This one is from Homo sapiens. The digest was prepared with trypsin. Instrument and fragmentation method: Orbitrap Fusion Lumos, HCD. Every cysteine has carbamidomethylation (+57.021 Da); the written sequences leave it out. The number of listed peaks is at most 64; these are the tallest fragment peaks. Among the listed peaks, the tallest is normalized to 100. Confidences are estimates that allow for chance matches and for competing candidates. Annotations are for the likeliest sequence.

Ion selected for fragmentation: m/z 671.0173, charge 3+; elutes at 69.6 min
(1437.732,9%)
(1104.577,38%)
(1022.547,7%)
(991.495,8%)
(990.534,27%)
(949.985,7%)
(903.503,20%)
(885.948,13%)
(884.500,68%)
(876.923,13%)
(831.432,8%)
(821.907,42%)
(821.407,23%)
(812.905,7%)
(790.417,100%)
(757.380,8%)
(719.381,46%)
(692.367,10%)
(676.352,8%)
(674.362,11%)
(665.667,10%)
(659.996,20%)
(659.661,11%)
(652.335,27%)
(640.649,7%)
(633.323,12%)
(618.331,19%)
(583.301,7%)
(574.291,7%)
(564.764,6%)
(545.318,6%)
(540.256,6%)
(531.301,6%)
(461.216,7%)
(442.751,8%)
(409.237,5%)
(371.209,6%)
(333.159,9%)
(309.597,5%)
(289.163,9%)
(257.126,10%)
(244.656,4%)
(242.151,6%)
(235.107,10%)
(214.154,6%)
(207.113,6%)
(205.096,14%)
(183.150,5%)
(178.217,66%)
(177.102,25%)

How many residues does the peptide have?
Its length is 18 residues.

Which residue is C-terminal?
Arginine, i.e. R.

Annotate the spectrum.
177.102 (a2) | 205.096 (b2) | 207.113 (int. SF-CO) | 214.154 (int. QI-CO) | 235.107 (int. SF) | 242.151 (int. QI) | 257.126 (int. QQ) | 289.163 (y3) | 333.159 (b3) | 461.216 (b4) | 531.301 (y4) | 574.291 (b5) | 618.331 (y5) | 719.381 (y6) | 790.417 (y7) | 831.432 (y15-NH3++) | 903.503 (y8) | 990.534 (y9) | 1104.577 (y10) | 1437.732 (y13)

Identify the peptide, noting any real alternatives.
* GFQQISFVNSIATSK[+114.0429]GGR (confidence 0.99)